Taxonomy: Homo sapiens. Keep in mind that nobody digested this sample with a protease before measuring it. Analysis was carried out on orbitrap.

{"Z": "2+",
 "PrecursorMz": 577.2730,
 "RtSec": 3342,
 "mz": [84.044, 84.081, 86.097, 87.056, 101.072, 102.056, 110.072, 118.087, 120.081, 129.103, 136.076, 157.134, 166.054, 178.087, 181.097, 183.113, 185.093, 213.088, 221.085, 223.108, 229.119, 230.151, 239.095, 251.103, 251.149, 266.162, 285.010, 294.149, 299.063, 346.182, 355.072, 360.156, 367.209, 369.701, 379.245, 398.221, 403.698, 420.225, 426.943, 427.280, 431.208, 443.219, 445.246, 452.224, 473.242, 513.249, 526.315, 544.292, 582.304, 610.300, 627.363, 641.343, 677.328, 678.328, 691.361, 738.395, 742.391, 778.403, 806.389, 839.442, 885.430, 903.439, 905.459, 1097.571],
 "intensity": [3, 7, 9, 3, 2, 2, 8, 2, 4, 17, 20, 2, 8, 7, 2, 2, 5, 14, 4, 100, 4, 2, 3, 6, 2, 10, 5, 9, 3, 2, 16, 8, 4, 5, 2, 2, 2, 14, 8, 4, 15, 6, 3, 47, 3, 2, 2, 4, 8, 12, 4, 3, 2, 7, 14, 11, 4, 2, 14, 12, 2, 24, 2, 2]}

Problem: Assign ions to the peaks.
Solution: 166.054 [y1 +M[Oxidation]], 294.149 [y2 +K], 431.208 [y3 +H], 544.292 [y4 +L], 691.361 [y5 +F], 346.182 [y5^2], 806.389 [y6 +D], 403.698 [y6^2], 903.439 [y7 +P], 452.224 [y7^2], 251.103 [b2 +SY], 102.056 [y1-CH4SO], 230.151 [y2-CH4SO], 367.209 [y3-CH4SO], 627.363 [y5-CH4SO], 742.391 [y6-CH4SO], 839.442 [y7-CH4SO], 885.430 [y7-H2O], 420.225 [y7-CH4SO^2], 443.219 [y7-H2O^2], 223.108 [a2], 185.093 [internal PD-CO], 213.088 [internal PD], 251.149 [internal LH], 266.162 [internal HK], 360.156 [internal PDF], 379.245 [internal LHK], 398.221 [internal FLH], 473.242 [internal PDFL], 513.249 [internal DFLH], 526.315 [internal FLHK], 610.300 [internal PDFLH], 738.395 [internal PDFLHK], 84.081 [immonium K-NH3], 86.097 [immonium L/I], 110.072 [immonium H], 120.081 [immonium F], 136.076 [immonium Y]

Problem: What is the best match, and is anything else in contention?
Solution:
1. SYPDFLHKM[Oxidation]: 0.99

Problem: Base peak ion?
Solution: That's a2 at m/z 223.108, in other words the first 2 residues (SY), charge 1+, minus CO.